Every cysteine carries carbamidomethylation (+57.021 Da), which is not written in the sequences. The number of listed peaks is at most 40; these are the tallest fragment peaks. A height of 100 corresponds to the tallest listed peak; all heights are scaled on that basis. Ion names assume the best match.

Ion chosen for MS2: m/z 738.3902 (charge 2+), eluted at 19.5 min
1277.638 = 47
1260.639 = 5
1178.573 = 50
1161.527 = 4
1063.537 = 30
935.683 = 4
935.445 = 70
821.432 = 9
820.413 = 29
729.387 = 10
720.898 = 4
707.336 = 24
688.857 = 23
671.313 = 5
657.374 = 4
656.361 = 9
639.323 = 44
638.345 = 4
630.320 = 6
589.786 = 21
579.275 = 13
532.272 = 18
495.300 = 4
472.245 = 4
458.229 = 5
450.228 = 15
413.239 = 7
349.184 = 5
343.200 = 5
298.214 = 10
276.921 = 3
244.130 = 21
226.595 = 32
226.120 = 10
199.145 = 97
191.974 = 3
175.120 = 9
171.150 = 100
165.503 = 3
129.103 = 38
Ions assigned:
171.150: a2
175.120: y1
199.145: b2
244.130: DK internal
298.214: b3
343.200: VDK internal
349.184: y3
413.239: b4
450.228: y4
458.229: VDKD internal
472.245: DKDL internal
532.272: y9^2
579.275: y5
589.786: y10^2
630.320: y11-H2O^2
638.345: b6-H2O
639.323: y11^2
656.361: b6
688.857: y12^2
707.336: y6
729.387: precursor-H2O^2
820.413: y7
935.445: y8
1063.537: y9
1161.527: y10-NH3
1178.573: y10
1277.638: y11
Leading candidate: VVVDKDLQETSSR (0.99)
Share of listed intensity explained: 84%
Precursor neutral mass: 1474.766 Da

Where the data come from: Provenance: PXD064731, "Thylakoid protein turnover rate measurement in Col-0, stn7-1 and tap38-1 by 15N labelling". This sample is of Arabidopsis thaliana origin. The sample: strain: Col-0; genotype: wild type; treatment: 15N metabolic labelling. Proteolytic enzyme: trypsin. MS/MS on Orbitrap Exploris 240, fragmentation by HCD.